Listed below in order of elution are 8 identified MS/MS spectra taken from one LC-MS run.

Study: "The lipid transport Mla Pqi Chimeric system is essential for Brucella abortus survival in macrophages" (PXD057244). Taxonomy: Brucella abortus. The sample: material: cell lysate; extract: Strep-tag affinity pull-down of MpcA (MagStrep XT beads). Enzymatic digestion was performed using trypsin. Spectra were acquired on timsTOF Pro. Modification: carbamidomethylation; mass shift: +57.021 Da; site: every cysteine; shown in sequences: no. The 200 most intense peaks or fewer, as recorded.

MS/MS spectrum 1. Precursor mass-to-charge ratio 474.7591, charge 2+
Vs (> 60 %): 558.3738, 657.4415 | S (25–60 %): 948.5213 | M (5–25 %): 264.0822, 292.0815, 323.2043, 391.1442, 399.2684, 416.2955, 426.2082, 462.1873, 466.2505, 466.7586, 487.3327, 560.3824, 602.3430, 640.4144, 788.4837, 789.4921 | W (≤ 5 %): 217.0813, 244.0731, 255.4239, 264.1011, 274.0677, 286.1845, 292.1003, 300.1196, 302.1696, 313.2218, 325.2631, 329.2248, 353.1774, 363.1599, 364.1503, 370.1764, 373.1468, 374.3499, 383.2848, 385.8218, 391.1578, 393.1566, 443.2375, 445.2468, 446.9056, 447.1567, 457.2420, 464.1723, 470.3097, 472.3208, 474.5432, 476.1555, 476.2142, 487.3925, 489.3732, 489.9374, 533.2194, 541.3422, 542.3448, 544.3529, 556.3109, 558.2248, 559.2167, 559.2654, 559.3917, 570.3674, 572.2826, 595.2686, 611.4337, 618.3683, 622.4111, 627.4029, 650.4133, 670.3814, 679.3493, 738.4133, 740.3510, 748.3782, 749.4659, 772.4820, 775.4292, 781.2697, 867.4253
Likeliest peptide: CMVAALKR (99%)
Modifications: only the fixed ones; Molecular formula: C39H73N13O10S2
Matched peaks:
264.0822  a2
274.0677  b2-18
286.1845  y2-17
292.0815  b2
313.2218  internal ALK
329.2248  y6(2+)
363.1599  a3
391.1442  b3
399.2684  y3-17
416.2955  y3
462.1873  b4
466.2505  precursor-17(2+)
470.3097  y4-17
487.3327  y4
533.2194  b5
541.3422  y5-17
558.3738  y5
640.4144  y6-17
657.4415  y6
788.4837  y7

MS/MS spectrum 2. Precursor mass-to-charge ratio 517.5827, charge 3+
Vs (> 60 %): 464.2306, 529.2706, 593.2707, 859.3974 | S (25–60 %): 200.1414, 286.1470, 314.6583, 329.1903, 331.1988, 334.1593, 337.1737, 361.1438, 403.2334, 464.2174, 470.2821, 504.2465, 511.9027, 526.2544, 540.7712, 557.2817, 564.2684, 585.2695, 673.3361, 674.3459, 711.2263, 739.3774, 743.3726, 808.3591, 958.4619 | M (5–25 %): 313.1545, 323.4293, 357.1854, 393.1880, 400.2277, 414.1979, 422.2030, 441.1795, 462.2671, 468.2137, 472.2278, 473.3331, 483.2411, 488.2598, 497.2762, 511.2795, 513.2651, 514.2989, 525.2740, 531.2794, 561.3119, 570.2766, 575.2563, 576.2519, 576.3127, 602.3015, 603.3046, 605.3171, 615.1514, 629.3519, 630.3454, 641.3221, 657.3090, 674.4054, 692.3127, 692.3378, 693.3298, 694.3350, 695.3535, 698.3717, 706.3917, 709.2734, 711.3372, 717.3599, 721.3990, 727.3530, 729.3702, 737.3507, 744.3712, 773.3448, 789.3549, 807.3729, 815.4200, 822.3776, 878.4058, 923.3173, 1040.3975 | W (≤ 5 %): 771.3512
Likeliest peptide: MKDLNAADVEAAM[Oxidation]R (99%)
Modifications: oxidation on M13; Molecular formula: C62H107N19O23S2
Matched peaks:
337.1737  b6(2+)
393.1880  y3
414.1979  internal DLNA
464.2306  y4
488.2598  b4
511.9027  precursor-17(3+)
529.2706  y5-64
575.2563  y5-18
576.2519  y5-17
585.2695  b5-17
593.2707  y5
602.3015  b5
603.3046  b5 M+1
673.3361  b6
692.3378  y6
727.3530  b7-17
743.3726  y7-64
744.3712  y7-64 M+1
789.3549  y7-18
807.3729  y7
859.3974  b8
878.4058  y8
958.4619  b9

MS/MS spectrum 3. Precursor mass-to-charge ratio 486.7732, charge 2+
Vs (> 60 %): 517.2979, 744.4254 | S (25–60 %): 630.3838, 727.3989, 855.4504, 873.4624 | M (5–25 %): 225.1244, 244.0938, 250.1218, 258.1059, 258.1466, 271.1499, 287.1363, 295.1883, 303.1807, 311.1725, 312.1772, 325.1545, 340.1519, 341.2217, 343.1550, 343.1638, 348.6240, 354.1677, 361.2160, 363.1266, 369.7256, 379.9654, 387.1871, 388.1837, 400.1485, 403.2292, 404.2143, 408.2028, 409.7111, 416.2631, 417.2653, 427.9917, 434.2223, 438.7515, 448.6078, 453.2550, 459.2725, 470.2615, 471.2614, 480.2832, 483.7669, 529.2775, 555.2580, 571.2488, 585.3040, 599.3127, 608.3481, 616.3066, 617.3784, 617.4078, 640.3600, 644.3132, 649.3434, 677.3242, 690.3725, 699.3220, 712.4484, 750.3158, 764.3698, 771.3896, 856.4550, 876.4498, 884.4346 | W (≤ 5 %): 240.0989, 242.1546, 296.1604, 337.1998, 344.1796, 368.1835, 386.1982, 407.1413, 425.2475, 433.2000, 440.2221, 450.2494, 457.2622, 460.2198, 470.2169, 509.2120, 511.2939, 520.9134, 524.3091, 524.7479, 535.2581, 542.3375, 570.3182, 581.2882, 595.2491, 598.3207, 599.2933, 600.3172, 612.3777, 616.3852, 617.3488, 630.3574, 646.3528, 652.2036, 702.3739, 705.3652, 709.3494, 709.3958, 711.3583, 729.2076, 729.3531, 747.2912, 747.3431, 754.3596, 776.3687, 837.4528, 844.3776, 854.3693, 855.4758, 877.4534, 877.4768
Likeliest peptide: VENLLQEK (99%)
Modifications: none; Molecular formula: C42H73N11O15
Matched peaks:
258.1466  y2-18
325.1545  b3-18
343.1638  b3
387.1871  y3-17
404.2143  y3
470.2615  internal ENLL
517.2979  y4
612.3777  y5-18
630.3838  y5
727.3989  y6-17
744.4254  y6
855.4504  y7-18
856.4550  y7-18 M+1
873.4624  y7

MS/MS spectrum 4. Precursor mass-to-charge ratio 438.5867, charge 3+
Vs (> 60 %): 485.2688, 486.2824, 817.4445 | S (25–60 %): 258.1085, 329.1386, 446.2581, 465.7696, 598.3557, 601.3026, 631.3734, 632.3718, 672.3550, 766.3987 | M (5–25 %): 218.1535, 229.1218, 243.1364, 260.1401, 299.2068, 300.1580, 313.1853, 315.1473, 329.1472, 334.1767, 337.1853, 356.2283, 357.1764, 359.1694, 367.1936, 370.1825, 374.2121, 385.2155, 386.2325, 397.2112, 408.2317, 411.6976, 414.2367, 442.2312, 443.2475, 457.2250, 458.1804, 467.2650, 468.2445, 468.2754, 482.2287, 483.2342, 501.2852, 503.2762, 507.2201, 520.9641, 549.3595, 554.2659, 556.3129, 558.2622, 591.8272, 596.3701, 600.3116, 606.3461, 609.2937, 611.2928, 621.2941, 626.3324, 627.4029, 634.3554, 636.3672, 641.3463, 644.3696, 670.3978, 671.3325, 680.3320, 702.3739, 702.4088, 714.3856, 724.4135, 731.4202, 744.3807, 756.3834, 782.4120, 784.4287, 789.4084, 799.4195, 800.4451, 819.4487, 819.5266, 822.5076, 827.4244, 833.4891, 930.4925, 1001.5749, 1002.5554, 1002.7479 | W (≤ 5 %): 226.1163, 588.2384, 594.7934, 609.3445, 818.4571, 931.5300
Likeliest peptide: IQAAIDAGKLDAK (99%)
Modifications: none; Molecular formula: C57H100N16O19
Matched peaks:
218.1535  y2
299.2068  internal GKL
300.1580  internal AID
313.1853  b3
357.1764  internal IDAG
367.1936  b4-17
414.2367  internal GKLD
446.2581  y4
465.7696  y9(2+)
501.2852  y10(2+)
591.8272  y12-18(2+)
631.3734  y6
632.3718  y6 M+1
702.4088  y7
799.4195  y8-18
817.4445  y8
1001.5749  y10

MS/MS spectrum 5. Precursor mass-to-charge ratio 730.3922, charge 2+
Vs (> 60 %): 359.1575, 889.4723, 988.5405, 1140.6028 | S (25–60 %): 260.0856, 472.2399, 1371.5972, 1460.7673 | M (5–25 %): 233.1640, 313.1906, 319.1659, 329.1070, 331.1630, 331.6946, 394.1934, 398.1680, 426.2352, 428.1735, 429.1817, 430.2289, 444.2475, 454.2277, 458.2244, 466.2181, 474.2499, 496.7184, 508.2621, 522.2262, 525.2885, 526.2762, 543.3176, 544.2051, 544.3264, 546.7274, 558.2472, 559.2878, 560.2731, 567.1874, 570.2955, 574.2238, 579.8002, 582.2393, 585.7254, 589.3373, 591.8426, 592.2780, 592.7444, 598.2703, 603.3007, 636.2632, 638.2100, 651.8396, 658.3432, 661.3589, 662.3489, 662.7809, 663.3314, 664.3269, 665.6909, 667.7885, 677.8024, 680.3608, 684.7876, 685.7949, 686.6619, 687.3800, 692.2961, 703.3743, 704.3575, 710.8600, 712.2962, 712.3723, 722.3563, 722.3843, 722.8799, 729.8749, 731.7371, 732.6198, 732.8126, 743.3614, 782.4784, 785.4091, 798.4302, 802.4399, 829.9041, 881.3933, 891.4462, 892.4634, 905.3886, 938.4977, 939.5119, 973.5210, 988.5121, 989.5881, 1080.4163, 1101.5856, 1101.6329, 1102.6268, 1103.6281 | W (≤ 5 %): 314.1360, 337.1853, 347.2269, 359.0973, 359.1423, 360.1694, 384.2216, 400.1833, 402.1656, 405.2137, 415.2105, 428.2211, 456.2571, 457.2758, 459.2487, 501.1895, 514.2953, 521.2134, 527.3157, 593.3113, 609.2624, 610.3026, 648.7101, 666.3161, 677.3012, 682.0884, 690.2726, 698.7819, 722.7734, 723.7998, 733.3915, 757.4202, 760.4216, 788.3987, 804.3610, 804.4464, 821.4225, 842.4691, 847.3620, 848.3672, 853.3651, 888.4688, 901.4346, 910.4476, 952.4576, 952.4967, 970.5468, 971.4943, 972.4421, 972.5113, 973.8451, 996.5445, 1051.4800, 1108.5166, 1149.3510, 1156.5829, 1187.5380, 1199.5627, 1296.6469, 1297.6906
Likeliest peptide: SGDVIVSVNNQTVK (99%)
Modifications: none; Molecular formula: C61H106N18O23
Matched peaks:
260.0856  b3
331.1630  a4
347.2269  y3
359.1575  b4
444.2475  a5
454.2277  b5-18
457.2758  y4-18
472.2399  b5
589.3373  y5
591.8426  y11-18(2+)
658.3432  b7
703.3743  y6
757.4202  b8
785.4091  y7-17
802.4399  y7
889.4723  y8
970.5468  y9-18
988.5405  y9
1101.6329  y10
1102.6268  y10 M+1
1296.6469  b13-17
1297.6906  y12-18

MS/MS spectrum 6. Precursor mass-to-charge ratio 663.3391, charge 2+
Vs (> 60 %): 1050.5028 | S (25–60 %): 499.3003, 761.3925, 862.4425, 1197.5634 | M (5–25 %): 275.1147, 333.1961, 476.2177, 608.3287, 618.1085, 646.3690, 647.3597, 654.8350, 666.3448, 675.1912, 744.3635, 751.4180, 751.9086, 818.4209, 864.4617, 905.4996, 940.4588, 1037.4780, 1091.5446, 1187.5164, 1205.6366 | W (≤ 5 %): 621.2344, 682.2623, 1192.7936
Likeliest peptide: KFGMTDFINPR (99%)
Modifications: none; Molecular formula: C60H92N16O16S
Matched peaks:
333.1961  b3
499.3003  y4
646.3690  y5
654.8350  precursor-17(2+)
744.3635  y6-17
761.3925  y6
862.4425  y7
940.4588  b8
1037.4780  b9-17
1050.5028  y9
1197.5634  y10

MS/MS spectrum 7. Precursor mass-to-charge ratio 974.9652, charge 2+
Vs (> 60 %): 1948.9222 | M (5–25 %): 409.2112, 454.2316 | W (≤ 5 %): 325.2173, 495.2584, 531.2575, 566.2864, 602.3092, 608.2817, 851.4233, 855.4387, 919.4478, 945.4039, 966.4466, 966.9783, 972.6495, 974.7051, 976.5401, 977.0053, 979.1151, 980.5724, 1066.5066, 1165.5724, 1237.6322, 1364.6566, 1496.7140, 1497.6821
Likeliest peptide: NPIEMQAVTDHFAGSGFK (90%)
Modifications: none; Molecular formula: C86H129N23O27S
Matched peaks:
454.2316  b4
495.2584  y5
566.2864  y6
966.4466  precursor-17(2+)
1066.5066  y10
1165.5724  y11
1364.6566  y13
1948.9222  precursor

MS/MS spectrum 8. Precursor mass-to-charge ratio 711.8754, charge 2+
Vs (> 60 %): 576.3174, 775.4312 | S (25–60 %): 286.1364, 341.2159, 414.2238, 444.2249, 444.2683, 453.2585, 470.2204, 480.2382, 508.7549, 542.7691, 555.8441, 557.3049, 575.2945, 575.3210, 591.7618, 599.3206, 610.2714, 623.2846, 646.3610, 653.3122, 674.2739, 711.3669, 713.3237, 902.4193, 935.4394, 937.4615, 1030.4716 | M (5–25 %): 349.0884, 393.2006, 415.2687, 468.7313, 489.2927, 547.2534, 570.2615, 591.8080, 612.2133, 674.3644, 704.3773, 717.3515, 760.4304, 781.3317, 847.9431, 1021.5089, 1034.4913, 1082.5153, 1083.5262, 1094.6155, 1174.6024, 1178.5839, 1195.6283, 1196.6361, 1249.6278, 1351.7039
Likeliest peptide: AGVIFCSISEAIR (90%)
Modifications: only the fixed ones; Molecular formula: C62H103N17O19S
Matched peaks:
341.2159  b4
557.3049  y5-18
575.3210  y5
717.3515  b7-18
775.4312  y7
1082.5153  y9
1083.5262  y9 M+1
1178.5839  y10-17
1195.6283  y10
1196.6361  y10 M+1
1351.7039  y12